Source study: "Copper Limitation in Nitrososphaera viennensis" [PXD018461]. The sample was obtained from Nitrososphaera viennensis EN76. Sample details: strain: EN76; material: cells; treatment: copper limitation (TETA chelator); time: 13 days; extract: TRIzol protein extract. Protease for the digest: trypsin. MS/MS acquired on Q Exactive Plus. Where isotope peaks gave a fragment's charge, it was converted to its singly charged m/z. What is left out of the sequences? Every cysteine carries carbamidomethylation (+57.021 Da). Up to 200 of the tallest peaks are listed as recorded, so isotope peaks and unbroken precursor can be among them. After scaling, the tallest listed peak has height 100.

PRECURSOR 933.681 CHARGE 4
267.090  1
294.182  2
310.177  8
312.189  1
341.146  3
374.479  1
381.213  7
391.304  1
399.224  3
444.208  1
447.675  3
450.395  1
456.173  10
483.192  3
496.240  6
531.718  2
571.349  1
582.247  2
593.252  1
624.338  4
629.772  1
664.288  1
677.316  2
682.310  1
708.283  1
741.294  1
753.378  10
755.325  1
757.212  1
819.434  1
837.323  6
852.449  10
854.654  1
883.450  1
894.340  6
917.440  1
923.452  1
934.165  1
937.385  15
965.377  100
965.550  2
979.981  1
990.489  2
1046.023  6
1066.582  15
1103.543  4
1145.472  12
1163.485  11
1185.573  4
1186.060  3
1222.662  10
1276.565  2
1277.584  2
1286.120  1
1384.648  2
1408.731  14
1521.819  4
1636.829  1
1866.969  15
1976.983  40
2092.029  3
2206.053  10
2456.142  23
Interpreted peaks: internal PTL-H2O at 294.182; y2 at 310.177; internal PTL at 312.189; internal PNE at 341.146; internal PTLS at 399.224; internal EKGE at 444.208; b7(2+) at 447.675; internal PNED at 456.173; b8(2+) at 483.192; y4 at 496.240; b9(2+) at 531.718; b10(2+) at 582.247; y5 at 624.338; b11-H2O(2+) at 629.772; internal PTLSYD at 677.316; b12(2+) at 682.310; b5 at 708.283; y6 at 753.378; b13-NH3(2+) at 755.325; b6 at 837.323; y7 at 852.449; y16(2+) at 883.450; b7 at 894.340; a8 at 937.385; b8 at 965.377; y18-H2O(2+) at 979.981; y19(2+) at 1046.023; y9 at 1066.582; y20(2+) at 1103.543; b10-H2O at 1145.472; b10 at 1163.485; y11 at 1222.662; b11 at 1276.565; y13 at 1408.731; y14 at 1521.819; y15 at 1636.829; y18 at 1976.983; y20 at 2206.053; y22 at 2456.142
Match: CERDFEGAPTLSYDNPNEDLGEGVTLVEKGEYK
Reliability: secure, 99%
Calculated mass: 3730.6945 Da
Intensity explained: 87%
Source protein: Zinc-ribbon domain-containing protein (NVIE_024670, A0A060HTD4)
Organism: Nitrososphaera viennensis
Neutral mass: 3730.695 Da
Order not fixed by the main ion series: C1-F5, P16-N17, G21-E22, G23-V24, T25-L26, G30-E31, Y32-K33